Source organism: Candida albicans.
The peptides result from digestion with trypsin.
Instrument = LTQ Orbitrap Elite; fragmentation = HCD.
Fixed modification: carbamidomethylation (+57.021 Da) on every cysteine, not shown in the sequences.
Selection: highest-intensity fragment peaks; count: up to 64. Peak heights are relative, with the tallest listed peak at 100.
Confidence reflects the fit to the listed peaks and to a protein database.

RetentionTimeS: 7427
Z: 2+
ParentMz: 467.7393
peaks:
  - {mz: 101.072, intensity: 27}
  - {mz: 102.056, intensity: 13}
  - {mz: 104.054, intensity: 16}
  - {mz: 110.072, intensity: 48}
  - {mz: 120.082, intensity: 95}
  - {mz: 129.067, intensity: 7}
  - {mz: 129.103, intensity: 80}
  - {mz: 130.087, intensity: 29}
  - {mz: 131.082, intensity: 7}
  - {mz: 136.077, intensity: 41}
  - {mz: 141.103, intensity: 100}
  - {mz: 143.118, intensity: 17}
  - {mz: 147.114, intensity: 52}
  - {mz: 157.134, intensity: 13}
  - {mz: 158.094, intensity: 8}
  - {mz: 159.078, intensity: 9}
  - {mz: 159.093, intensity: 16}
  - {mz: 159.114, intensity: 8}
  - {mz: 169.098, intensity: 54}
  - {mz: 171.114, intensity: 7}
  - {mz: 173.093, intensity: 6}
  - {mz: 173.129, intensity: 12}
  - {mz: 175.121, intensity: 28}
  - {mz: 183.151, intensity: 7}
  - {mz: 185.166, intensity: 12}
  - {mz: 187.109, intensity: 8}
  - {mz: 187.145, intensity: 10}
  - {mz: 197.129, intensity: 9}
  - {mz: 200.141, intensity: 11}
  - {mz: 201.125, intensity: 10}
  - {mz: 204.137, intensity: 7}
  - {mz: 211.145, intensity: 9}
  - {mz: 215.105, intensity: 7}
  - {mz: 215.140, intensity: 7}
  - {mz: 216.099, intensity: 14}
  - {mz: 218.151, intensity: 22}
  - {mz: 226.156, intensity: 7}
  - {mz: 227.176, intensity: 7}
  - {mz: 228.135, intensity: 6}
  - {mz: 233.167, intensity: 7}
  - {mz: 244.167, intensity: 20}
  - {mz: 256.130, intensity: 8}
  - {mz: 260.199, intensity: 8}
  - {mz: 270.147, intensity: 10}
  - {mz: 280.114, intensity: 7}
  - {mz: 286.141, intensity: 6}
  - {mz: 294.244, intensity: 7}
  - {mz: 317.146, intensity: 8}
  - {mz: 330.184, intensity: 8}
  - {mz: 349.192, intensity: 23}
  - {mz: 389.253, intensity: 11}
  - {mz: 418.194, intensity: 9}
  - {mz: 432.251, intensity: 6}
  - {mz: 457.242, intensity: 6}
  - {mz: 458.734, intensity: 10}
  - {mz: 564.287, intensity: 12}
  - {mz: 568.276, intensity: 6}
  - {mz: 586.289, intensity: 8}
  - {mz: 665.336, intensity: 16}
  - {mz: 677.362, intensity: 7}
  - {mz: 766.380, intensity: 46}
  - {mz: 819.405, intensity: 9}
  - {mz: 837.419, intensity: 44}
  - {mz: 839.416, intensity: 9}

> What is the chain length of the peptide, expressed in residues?
The peptide has 9 residues.

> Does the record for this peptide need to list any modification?
No, none to report.

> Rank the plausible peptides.
PATTSQMAK
ID confidence: 99%

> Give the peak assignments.
141.10,a2
129.10,y1-H2O
169.10,b2
147.11,y1
766.38,y7
837.42,y8
130.09,y1-NH3
101.07,imm. Q
349.19,y3
218.15,y2
104.05,imm. M
665.34,y6
216.10,internal-SQ
564.29,y5
200.14,y2-H2O
458.73,precursor-H2O^2+
270.15,b3
201.13,y2-NH3
819.41,y8-H2O
418.19,internal-TTSQ
317.15,internal-TSQ
586.29,b6
173.09,internal-AT
568.28,b6-H2O

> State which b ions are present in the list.
b2, b3 and b6.

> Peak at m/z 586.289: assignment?
The signal at m/z 586.289 corresponds to b6, namely the first 6 residues (PATTSQ), charge 1+.

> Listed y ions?
y1, y2, y3, y5, y6, y7 and y8.